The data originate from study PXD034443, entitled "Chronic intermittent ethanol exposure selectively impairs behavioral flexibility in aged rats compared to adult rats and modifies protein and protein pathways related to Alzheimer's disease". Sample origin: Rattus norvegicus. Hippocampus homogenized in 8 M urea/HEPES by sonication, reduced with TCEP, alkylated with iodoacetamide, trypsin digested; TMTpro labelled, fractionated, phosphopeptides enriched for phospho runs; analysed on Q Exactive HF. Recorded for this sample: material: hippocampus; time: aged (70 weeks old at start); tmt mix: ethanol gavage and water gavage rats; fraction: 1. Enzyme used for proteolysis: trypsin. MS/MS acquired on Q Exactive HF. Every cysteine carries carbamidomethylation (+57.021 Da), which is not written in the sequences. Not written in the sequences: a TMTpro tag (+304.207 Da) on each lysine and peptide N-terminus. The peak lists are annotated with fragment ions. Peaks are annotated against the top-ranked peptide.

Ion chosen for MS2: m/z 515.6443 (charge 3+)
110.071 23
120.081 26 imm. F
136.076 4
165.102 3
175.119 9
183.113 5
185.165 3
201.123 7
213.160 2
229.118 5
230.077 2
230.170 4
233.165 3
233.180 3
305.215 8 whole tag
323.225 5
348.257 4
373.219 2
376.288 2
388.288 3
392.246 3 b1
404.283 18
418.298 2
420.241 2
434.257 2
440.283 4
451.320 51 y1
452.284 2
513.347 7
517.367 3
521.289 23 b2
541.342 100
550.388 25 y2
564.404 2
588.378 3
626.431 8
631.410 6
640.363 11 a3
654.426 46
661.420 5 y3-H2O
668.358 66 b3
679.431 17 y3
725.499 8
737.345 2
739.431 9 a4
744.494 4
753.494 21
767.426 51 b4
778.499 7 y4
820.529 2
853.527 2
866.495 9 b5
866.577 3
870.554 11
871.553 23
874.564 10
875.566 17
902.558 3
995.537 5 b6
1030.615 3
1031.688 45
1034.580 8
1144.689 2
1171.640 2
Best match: SEFVVEVK [0.99]
Mods: only the fixed ones
Molecular formula: C59[13C]14H119N11[15N]4O20
Theoretical neutral mass: 1543.9107 Da
Share of listed intensity explained: 41%
Cleavages seen: 7 of 7
From protein: Cell surface glycoprotein MUC18 (Mcam, Q9EPF2)